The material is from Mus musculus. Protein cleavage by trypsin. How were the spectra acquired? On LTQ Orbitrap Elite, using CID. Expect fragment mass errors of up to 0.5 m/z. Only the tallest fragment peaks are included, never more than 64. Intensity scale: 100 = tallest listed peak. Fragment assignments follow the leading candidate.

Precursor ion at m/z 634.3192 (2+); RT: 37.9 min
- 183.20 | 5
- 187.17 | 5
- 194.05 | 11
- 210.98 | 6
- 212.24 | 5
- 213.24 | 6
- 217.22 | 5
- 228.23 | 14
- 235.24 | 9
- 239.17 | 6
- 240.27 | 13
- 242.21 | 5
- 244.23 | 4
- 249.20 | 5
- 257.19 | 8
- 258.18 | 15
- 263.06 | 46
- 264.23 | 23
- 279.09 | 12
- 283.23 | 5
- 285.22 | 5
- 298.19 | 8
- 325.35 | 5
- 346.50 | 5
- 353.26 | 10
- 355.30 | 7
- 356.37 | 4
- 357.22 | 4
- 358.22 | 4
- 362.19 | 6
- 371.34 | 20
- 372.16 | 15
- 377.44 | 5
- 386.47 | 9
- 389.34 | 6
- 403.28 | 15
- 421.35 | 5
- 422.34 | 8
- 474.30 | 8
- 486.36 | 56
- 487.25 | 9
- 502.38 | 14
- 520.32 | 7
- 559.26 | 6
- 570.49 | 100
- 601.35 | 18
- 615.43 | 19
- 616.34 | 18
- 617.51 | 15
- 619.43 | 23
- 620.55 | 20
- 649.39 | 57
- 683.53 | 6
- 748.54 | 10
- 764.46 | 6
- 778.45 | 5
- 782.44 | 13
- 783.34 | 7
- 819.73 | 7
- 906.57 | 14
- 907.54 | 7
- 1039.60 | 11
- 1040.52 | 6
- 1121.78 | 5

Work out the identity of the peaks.
y3+ +NQK	389.34
y4+ +P	486.36
y5+ +Y	649.39
y5++	325.35
y6+ +V	748.54
y8+ +SA	906.57
b2+ +FD	263.06
b3+ +V	362.19
b5+ +SA	520.32
b6+ +V	619.43
b7+ +Y	782.44
y2-H2O+	257.19
y2-NH3+	258.18
y3-H2O+	371.34
b5-H2O+	502.38
b6-H2O+	601.35
b7-H2O+	764.46
a2+	235.24
a4+	421.35
y4+ 13C	487.25
b7+ 13C	783.34
y8+ 13C	907.54

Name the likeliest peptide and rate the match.
1. FDVSAVYPNQK (near certain, 99%)

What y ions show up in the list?
y3, y4, y5, y6 and y8.

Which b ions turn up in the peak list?
b2, b3, b5, b6 and b7.

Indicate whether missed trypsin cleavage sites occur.
The peptide contains none.